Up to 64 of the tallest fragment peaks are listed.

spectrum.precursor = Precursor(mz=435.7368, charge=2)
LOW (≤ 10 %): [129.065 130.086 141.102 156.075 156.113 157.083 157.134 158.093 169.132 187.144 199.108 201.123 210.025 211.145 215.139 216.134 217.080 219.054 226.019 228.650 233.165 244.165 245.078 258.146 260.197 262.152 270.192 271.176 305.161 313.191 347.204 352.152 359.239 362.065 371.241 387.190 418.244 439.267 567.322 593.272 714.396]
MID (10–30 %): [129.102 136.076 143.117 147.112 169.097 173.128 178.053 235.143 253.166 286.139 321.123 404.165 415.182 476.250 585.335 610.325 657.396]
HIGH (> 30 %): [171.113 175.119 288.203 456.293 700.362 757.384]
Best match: LGDEPAIR, probability 99%
Elemental formula: C37H63N11O13; Mass error: -1.9 ppm; Intensity explained: 62%; Protein's organism: Dictyostelium discoideum; Precursor neutral mass: 869.459 Da
Matched peaks: 141.102 int PA-CO; 143.117 a2+; 158.093 y1-NH3+; 169.097 int PA; 171.113 b2+; 175.119 y1+; 217.080 int DE-CO; 228.650 y4++; 245.078 int DE; 258.146 a3+; 270.192 y2-H2O+; 271.176 y2-NH3+; 286.139 b3+; 288.203 y2+; 359.239 y3+; 387.190 a4+; 415.182 b4+; 439.267 y4-NH3+; 456.293 y4+; 567.322 y5-H2O+; 585.335 y5+; 700.362 y6+; 757.384 y7+

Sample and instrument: The sample originates from Dictyostelium discoideum. Sample conditions: strain: AX3; genotype: wild type; treatment: immunoprecipitation with anti-O-Ser-fucose antibody; extract: anti-FOS immunoprecipitate. Cleavage enzyme: trypsin. Instrument: Q Exactive Plus, HCD.